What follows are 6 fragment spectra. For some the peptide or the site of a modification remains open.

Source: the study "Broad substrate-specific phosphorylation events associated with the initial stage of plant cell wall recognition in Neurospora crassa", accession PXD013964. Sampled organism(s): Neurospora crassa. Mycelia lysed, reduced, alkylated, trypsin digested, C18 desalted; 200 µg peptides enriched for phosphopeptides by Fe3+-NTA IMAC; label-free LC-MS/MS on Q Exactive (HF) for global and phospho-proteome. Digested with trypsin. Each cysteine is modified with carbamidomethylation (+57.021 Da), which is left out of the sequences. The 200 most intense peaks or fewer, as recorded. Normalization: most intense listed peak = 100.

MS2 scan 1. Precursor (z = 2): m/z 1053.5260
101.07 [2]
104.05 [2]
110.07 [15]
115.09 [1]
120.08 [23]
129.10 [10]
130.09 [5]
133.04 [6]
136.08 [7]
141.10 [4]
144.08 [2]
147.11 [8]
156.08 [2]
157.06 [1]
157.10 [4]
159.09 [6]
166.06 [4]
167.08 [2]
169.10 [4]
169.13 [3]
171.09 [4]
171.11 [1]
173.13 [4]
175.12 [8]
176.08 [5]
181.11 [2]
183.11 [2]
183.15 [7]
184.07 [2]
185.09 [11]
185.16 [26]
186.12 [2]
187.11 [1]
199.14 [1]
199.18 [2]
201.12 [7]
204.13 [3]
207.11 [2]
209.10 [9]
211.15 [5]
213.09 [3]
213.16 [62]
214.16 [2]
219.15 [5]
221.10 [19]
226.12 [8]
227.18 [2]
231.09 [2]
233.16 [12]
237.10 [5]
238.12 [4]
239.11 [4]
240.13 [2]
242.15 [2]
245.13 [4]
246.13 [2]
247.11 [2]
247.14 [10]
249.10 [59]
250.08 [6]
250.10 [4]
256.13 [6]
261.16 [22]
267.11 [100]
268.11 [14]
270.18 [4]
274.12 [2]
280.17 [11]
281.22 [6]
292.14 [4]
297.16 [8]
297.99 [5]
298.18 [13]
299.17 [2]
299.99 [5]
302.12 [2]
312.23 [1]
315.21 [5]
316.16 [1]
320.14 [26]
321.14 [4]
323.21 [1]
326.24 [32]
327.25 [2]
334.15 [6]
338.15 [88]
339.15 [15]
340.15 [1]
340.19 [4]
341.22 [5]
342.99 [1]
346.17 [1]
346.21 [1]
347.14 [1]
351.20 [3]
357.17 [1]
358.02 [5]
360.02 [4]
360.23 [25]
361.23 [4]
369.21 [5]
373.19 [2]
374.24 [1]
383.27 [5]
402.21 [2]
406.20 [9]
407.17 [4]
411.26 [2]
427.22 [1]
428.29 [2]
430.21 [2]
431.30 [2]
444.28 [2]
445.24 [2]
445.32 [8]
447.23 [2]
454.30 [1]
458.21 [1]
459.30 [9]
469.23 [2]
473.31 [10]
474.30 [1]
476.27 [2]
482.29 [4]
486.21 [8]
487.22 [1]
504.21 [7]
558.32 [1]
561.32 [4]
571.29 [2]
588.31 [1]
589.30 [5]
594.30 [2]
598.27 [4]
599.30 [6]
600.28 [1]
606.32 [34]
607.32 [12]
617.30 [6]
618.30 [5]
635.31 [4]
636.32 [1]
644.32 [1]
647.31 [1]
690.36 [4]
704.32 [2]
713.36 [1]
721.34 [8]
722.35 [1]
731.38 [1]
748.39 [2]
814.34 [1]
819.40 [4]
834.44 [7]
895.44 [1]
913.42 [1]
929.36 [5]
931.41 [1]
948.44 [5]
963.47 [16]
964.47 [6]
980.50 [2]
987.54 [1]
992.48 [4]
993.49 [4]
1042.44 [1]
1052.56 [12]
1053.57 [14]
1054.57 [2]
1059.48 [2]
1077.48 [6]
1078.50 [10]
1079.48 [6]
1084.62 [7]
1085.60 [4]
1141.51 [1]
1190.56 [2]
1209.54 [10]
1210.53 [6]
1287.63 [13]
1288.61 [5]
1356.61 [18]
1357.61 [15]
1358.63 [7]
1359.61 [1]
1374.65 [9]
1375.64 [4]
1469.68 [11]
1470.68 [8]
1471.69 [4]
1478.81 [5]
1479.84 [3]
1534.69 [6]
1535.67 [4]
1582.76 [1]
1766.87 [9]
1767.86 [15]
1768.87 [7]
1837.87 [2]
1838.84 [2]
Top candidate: IVIFVCSPIEEEESDLVK
Certainty: fairly high
Other possibilities: none
Fragment matches:
213.16 b2
326.24 b3
185.16 a2
360.23 internal-VIF
120.08 imm F
298.18 internal-SPI
1287.63 y11
280.17 internal-SPI-H2O
473.31 b4
129.10 y1-H2O
459.30 internal-VIFV
1374.65 y12
147.11 y1
1534.69 y13
1077.48 y9
133.04 imm C(cam)
130.09 y1-NH3
948.44 y8
690.36 y6
561.32 y5
340.19 internal-PIE
635.31 y11-H2O^2
407.17 internal-FVC
819.40 y7
598.27 internal-PIEEE
361.23 internal-VIF iso1
214.16 b2 iso1
469.23 internal-PIEE
327.25 b3 iso1
1059.48 y9-H2O
1190.56 y10
474.30 y4
931.41 y8-NH3
644.32 y11^2
347.14 internal-VCS

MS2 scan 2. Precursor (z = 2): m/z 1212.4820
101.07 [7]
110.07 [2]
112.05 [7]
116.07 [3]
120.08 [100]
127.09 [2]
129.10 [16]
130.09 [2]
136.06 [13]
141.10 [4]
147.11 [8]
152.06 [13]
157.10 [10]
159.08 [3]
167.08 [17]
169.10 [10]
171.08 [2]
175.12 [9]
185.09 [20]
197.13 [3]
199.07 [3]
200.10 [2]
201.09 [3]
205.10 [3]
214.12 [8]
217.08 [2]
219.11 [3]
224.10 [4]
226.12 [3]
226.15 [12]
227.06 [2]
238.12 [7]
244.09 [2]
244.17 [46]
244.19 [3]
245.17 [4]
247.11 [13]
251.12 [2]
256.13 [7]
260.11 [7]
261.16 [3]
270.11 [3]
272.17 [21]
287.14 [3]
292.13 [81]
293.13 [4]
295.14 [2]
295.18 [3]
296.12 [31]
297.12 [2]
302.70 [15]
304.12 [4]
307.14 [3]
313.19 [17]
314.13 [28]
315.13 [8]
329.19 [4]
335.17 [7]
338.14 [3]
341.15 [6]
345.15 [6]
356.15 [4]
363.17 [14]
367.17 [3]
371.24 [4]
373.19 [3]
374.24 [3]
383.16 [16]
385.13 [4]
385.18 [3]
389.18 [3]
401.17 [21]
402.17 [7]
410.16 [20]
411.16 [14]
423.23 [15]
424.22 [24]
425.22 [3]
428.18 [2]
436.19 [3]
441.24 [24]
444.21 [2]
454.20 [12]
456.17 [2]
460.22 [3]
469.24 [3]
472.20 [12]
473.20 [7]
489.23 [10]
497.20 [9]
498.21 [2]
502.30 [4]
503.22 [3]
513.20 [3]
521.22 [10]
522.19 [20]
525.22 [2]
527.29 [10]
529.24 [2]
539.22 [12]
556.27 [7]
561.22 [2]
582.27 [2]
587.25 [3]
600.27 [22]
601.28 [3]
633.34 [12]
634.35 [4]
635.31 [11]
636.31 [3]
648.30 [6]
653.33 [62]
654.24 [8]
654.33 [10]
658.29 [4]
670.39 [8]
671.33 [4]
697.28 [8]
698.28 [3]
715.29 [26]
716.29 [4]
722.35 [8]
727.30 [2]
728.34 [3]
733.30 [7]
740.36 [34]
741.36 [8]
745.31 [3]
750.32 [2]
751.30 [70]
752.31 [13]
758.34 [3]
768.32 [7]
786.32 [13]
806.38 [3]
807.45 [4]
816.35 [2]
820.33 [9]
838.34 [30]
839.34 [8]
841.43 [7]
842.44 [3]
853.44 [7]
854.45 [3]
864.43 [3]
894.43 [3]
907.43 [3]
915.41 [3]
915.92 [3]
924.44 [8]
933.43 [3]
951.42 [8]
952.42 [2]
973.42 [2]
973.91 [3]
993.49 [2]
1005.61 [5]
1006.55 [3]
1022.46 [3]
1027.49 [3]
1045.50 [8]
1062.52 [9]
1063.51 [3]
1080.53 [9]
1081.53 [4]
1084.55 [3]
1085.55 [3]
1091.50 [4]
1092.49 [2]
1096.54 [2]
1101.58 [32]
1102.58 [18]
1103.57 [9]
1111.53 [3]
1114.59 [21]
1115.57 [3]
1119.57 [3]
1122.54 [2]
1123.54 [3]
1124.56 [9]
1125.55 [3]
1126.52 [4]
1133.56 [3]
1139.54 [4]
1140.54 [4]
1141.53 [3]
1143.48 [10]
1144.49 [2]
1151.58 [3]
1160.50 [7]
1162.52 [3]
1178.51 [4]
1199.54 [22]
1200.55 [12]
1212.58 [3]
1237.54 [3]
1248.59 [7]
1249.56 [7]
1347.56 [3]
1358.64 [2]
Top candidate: SGFAPSESAQDAS[Phospho]SALSPDQS[Phospho]PK
Certainty: medium
Other possibilities: SGFAPSESAQDASS[Phospho]ALSPDQS[Phospho]PK (very low)
Too few site-determining ions to place the modification firmly.
Fragment matches for the first candidate:
120.08 imm F
292.13 b3
751.30 y6
653.33 y6-H3PO4
244.17 y2
740.36 y7-H3PO4
296.12 internal-PSE-H2O
838.34 y7
314.13 internal-PSE
441.24 y4-H3PO4
600.27 internal-PSESAQ
401.17 internal-PSES
185.09 internal-PS
522.19 y4-NH3
313.19 y3-H3PO4
167.08 internal-PS-H2O
129.10 y1-H2O
411.16 y3
363.17 b4
752.31 y6 iso1
226.15 y2-H2O
472.20 internal-PSESA
539.22 y4
521.22 y4-H2O
157.10 internal-PS-CO
654.33 y6-H3PO4 iso1
169.10 internal-AP
820.33 y7-H2O
951.42 y8
839.34 y7 iso1
315.13 internal-PSE iso1
741.36 y7-H3PO4 iso1
147.11 y1
238.12 internal-APS-H2O
853.44 y8-H3PO4
256.13 internal-APS
101.07 imm Q
402.17 internal-PSES iso1
335.17 a4
733.30 y6-H2O
473.20 internal-PSESA iso1
1249.56 y12-H3PO4
556.27 y5-H3PO4
345.15 b4-H2O
341.15 internal-PDQ
141.10 internal-AP-CO
658.29 b7-H2O
293.13 b3 iso1
304.12 internal-SES
245.17 y2 iso1
1178.51 y11-H3PO4
1022.46 y9
199.07 internal-SE-H2O
601.28 internal-PSESAQ iso1
745.31 b8-H2O
219.11 internal-FA
287.14 internal-SAQ
460.22 b5
373.19 internal-GFAP
205.10 internal-GF
159.08 internal-SA
952.42 y8 iso1
297.12 internal-PSE-H2O iso1
816.35 b9-H2O
130.09 y1-NH3
428.18 internal-SPDQ
217.08 internal-SE
529.24 b6-H2O
200.10 internal-AQ
244.09 internal-QD

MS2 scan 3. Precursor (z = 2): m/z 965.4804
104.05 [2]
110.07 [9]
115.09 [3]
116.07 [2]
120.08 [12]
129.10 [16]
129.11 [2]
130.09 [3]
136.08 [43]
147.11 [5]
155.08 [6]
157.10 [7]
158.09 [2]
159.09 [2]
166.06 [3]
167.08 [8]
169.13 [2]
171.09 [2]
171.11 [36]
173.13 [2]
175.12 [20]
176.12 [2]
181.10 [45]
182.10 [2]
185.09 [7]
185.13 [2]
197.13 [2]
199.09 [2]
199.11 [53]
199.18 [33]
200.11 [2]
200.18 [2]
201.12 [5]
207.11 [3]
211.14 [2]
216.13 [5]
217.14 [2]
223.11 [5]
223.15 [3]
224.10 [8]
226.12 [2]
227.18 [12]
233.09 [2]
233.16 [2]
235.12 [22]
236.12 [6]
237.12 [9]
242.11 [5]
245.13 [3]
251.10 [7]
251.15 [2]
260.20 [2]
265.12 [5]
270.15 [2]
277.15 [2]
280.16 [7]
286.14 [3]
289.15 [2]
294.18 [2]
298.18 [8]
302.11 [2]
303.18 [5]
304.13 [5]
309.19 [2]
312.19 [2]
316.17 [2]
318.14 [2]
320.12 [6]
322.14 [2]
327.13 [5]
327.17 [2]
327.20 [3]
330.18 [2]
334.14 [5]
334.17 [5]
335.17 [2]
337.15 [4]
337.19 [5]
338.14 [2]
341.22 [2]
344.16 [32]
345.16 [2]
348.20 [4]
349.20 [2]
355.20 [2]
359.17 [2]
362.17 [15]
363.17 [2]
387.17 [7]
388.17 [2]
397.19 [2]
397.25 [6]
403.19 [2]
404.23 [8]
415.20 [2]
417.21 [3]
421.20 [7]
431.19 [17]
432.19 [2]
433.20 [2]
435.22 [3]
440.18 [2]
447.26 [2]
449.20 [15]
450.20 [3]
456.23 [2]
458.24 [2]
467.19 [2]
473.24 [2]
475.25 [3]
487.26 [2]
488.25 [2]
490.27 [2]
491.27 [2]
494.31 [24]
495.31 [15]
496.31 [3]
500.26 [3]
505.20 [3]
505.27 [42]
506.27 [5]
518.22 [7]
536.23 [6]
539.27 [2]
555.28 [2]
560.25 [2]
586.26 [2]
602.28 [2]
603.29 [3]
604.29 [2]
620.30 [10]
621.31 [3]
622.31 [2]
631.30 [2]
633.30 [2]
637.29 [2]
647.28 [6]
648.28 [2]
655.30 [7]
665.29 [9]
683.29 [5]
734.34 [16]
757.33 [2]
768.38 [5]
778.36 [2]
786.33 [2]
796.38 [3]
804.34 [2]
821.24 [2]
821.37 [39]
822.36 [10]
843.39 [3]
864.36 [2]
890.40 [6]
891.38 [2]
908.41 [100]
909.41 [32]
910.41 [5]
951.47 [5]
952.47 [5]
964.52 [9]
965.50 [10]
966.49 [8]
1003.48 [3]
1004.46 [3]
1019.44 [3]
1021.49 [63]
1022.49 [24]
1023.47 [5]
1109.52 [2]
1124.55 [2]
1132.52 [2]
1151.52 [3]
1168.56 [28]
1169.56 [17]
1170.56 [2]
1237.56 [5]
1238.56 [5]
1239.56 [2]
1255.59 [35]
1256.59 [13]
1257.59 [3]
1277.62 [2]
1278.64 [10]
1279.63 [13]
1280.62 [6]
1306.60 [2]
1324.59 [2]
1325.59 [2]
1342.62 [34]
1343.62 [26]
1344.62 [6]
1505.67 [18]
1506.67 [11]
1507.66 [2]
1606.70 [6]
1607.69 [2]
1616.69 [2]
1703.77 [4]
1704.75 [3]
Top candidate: LLPTYSSFLSSNDTTQR
Certainty: high
Other possibilities: none
Fragment matches:
908.41 y8
1021.49 y9
199.11 internal-PT
181.10 internal-PT-H2O
136.08 imm Y
505.27 y4
821.37 y7
171.11 internal-PT-CO
1255.59 y11
1342.62 y12
199.18 a2
909.41 y8 iso1
344.16 internal-PTY-H2O
1168.56 y10
1343.62 y12 iso1
1022.49 y9 iso1
175.12 y1
1169.56 y10 iso1
734.34 y6
449.20 internal-PTYS
362.17 internal-PTY
1256.59 y11 iso1
120.08 imm F
227.18 b2
620.30 y5
237.12 internal-TY-CO
404.23 y3
251.10 internal-YS
1344.62 y12 iso2
320.12 internal-YSS-H2O
890.40 y8-H2O
265.12 internal-TY
303.18 y2
223.11 internal-YS-CO
304.13 internal-SSF-H2O
506.27 y4 iso1
910.41 y8 iso2
201.12 internal-LS
1703.77 y15
475.25 internal-LPTY
435.22 internal-SSFL
1003.48 y9-H2O
621.31 y5 iso1
843.39 y15-H2O^2
1004.46 y9-NH3
1151.52 y10-NH3
1257.59 y11 iso2
450.20 internal-PTYS iso1
233.09 internal-YS-H2O
294.18 internal-LPT-H2O
363.17 internal-PTY iso1
345.16 internal-PTY-H2O iso1
211.14 internal-LP
322.14 internal-SSF
200.11 internal-PT iso1
1170.56 y10 iso2
891.38 y8-NH3
173.13 internal-LS-CO
158.09 y1-NH3
488.25 y4-NH3
804.34 y7-NH3
338.14 internal-YSS
182.10 internal-PT-H2O iso1
176.12 y1 iso1
312.19 internal-LPT
200.18 a2 iso1

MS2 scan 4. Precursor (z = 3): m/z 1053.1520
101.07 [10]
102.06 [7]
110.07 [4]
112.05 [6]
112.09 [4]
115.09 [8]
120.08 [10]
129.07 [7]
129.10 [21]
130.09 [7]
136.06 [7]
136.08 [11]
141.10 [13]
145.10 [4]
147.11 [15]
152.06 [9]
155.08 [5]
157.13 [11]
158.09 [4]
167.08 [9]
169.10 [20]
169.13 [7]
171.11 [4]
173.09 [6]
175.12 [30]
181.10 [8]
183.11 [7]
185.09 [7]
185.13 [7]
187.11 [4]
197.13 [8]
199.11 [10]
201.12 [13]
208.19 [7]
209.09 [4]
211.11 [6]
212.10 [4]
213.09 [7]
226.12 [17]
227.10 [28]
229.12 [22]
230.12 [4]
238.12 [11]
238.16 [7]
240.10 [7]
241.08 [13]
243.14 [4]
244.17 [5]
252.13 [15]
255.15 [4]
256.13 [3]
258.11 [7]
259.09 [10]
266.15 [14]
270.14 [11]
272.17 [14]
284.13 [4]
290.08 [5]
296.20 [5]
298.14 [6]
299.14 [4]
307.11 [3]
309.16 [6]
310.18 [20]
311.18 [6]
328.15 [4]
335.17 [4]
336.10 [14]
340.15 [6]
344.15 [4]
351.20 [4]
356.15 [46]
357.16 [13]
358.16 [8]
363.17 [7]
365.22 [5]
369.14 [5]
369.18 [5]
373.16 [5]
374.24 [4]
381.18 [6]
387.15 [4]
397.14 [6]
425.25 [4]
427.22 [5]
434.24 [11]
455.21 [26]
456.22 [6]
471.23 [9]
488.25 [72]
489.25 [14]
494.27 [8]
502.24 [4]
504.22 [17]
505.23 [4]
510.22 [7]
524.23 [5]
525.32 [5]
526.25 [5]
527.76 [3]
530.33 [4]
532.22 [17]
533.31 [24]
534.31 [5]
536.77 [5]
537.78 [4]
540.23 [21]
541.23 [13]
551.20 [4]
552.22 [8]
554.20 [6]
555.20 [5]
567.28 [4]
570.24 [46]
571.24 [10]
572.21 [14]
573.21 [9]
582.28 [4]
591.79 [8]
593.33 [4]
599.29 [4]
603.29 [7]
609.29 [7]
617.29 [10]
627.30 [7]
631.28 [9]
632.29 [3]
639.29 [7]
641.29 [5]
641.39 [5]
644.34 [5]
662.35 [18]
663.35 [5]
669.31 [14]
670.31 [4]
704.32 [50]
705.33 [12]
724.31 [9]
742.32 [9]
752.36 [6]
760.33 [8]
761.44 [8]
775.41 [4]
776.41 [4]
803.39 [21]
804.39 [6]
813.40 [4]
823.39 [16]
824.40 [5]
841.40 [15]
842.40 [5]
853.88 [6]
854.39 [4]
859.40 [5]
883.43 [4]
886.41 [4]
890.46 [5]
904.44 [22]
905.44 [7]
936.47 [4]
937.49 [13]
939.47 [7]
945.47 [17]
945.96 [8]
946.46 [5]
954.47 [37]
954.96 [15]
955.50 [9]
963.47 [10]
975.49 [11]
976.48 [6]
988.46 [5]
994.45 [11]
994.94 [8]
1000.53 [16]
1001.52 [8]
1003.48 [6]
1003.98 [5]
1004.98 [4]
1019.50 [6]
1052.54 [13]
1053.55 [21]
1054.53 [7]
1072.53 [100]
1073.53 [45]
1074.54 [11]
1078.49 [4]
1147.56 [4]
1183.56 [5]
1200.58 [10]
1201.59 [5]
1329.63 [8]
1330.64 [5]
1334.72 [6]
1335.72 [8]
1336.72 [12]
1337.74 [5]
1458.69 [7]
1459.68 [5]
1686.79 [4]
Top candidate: TAPEEVDVPAS[Phospho]PVVEVEEQPATVSEPSER
Certainty: high
Other possibilities: none
Fragment matches:
1072.53 y10
488.25 y4
704.32 y6
356.15 internal-PEE
570.24 internal-PEEVD
1073.53 y10 iso1
175.12 y1
455.21 internal-PEEV
904.44 y8
803.39 y7
532.22 internal-PAS[Phospho]PV
823.39 b8-H2O
252.13 b3-H2O
841.40 b8
336.10 internal-PAS[Phospho]
489.25 y4 iso1
669.31 internal-PEEVDV
705.33 y6 iso1
270.14 b3
975.49 y9
1074.54 y10 iso2
571.24 internal-PEEVD iso1
101.07 imm Q
617.29 y5
1200.58 y11
742.32 b7
724.31 b7-H2O
631.28 internal-PAS[Phospho]PVV
471.23 y4-NH3
1329.63 y12
591.79 y11-H2O^2
358.16 internal-EEV
905.44 y8 iso1
1458.69 y13
510.22 b5-H2O
102.06 imm E
609.29 b6-H2O
627.30 b6
804.39 y7 iso1
173.09 b2
976.48 y9 iso1
381.18 b4-H2O
340.15 internal-EEV-H2O
298.14 internal-APE
456.22 internal-PEEV iso1
1330.64 y12 iso1
1183.56 y11-NH3
296.20 internal-PVV
536.77 y10^2
842.40 b8 iso1
1201.59 y11 iso1
155.08 b2-H2O
369.14 internal-EEQ-H2O
813.40 a8
344.15 y6-NH3^2
112.09 imm R-NH3
599.29 y5-H2O
670.31 internal-PEEVDV iso1
145.10 a2
158.09 y1-NH3
1686.79 y15
387.15 internal-EEQ
632.29 internal-PAS[Phospho]PVV iso1
527.76 y10-H2O^2

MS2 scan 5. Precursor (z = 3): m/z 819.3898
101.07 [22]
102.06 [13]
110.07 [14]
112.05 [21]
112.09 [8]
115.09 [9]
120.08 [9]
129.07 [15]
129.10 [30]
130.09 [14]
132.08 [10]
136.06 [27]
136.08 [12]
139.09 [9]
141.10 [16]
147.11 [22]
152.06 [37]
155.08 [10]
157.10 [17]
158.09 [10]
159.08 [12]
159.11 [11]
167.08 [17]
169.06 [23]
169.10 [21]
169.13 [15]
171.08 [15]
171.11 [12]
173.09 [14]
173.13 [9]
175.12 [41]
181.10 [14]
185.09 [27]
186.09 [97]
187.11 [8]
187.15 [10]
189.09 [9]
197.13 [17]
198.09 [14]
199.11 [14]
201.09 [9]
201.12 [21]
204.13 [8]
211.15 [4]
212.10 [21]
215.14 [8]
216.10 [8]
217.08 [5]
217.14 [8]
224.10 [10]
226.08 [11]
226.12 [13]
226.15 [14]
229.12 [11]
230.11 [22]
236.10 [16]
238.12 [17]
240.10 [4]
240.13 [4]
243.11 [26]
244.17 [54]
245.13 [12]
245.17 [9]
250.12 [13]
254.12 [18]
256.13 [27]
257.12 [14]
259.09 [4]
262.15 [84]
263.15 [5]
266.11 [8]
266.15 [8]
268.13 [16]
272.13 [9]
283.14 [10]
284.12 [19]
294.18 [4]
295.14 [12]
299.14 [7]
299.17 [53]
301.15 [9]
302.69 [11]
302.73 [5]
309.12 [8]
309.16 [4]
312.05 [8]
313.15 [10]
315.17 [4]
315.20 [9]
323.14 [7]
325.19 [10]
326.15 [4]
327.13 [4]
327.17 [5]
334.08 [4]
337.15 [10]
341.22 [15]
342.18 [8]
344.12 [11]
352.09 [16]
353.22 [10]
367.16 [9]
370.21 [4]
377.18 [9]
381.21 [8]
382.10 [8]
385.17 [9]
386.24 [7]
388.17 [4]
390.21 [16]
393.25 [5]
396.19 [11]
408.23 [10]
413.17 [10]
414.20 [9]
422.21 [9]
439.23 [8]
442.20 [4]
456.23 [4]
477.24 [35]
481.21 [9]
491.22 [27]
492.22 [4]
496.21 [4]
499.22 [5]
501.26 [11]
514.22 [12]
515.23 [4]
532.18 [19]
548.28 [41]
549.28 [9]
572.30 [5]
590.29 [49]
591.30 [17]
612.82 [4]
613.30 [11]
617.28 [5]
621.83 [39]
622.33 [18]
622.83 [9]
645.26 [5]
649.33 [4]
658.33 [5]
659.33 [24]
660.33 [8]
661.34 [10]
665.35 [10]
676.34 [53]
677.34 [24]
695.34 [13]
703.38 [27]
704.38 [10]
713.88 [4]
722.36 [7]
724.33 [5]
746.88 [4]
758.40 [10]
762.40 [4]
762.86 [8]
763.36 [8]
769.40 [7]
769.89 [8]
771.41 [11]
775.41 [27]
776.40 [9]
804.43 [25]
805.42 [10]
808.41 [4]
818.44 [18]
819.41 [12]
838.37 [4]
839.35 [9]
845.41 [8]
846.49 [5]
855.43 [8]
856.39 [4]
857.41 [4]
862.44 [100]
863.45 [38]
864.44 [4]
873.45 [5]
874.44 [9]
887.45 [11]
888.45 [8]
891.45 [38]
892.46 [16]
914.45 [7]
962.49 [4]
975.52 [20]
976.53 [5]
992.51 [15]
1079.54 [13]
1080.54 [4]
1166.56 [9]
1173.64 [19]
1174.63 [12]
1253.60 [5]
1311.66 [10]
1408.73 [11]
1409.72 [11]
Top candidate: GQLMASAATTPSS[Phospho]PTISVQASTNR
Certainty: medium
Other possibilities: GQLMASAATTPS[Phospho]SPTISVQASTNR (very low)
Too few site-determining ions to place the modification firmly.
Fragment matches for the first candidate:
862.44 y8
186.09 b2
676.34 y6
299.17 b3
548.28 y5
175.12 y1
621.83 y12-H3PO4^2
863.45 y8 iso1
477.24 y4
775.41 y7
677.34 y6 iso1
659.33 b7
169.06 b2-NH3
230.11 internal-ASA
101.07 imm Q
212.10 internal-ASA-H2O
975.52 y9
1173.64 y11
390.21 y3
352.09 internal-PSS[Phospho]
158.09 a2
665.35 y13-H3PO4^2
301.15 internal-ASAA
549.28 y5 iso1
112.09 imm R-NH3
763.36 y14^2 iso1
762.86 y14^2
845.41 y8-NH3
914.45 b10-H2O
976.53 y9 iso1
658.33 y6-H2O
334.08 internal-PSS[Phospho]-H2O
315.17 internal-SVQ
713.88 y14-H3PO4^2
864.44 y8 iso2

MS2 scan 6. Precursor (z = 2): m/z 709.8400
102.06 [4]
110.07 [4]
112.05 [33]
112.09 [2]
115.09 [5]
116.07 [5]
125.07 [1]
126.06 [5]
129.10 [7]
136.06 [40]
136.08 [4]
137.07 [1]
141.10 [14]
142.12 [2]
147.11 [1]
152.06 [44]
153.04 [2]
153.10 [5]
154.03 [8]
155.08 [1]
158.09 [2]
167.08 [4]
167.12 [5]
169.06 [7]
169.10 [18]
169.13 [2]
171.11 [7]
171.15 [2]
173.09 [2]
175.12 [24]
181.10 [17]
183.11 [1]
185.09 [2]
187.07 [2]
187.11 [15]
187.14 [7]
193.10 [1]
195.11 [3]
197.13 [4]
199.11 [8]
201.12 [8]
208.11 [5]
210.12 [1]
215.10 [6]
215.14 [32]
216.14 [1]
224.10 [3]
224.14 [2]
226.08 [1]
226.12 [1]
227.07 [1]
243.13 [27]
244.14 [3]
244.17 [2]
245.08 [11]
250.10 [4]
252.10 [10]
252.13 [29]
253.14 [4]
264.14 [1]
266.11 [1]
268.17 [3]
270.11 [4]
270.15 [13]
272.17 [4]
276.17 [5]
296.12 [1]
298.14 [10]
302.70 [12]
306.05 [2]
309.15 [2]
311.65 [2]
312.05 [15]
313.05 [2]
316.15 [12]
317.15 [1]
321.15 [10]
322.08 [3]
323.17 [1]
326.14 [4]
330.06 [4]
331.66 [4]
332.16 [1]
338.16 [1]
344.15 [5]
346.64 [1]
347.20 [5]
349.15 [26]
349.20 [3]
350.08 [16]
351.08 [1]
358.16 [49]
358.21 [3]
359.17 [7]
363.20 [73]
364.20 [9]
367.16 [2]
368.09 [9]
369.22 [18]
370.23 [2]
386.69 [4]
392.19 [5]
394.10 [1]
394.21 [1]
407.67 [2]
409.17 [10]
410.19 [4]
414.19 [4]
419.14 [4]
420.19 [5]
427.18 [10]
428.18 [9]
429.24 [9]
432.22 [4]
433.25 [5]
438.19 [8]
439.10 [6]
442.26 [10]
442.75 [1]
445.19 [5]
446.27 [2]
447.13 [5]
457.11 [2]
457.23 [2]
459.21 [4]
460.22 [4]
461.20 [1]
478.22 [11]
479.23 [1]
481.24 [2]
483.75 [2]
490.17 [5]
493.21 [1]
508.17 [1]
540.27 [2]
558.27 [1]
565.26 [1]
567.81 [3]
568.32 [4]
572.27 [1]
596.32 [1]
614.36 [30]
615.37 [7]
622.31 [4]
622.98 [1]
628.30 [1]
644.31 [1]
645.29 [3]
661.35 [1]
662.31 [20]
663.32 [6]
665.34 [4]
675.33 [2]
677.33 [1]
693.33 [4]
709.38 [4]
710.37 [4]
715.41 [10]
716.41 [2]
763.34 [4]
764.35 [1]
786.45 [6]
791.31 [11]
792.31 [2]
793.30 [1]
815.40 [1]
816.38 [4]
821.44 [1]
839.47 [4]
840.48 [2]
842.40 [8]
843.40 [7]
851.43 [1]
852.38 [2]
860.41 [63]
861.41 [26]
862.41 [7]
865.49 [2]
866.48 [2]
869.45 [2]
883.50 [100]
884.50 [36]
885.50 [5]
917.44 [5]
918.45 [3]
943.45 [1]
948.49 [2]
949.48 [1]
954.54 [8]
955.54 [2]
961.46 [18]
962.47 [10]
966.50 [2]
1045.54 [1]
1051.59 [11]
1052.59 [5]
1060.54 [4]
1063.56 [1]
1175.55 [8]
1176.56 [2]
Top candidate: EGT[Phospho]PAPATPAVATR
Certainty: high
Other possibilities: none
Fragment matches:
883.50 y9
884.50 y9 iso1
614.36 y6
252.13 internal-PAT-H2O
175.12 y1
350.08 b3-H2O
270.15 internal-PAT
1051.59 y11
442.26 y9^2
715.41 y7
368.09 b3
438.19 b5-H3PO4
954.54 y10
169.06 b2-H2O
615.37 y6 iso1
786.45 y8
885.50 y9 iso2
447.13 b4-H2O
276.17 y2
1052.59 y11 iso1
347.20 y3
433.25 y9-H2O^2
270.11 b3-H3PO4
102.06 a1
253.14 internal-PAT-H2O iso1
568.32 y12-H3PO4^2 iso1
358.21 y7^2
349.20 y7-H2O^2
567.81 y12-H3PO4^2
268.17 internal-PAV
367.16 b4-H3PO4
865.49 y9-H2O
955.54 y10 iso1
112.09 imm R-NH3
866.48 y9-H2O iso1
446.27 y4
158.09 y1-NH3
187.07 b2
716.41 y7 iso1
351.08 b3-H2O iso1
1045.54 b12-H3PO4
596.32 y13-H3PO4^2
442.75 y9^2 iso1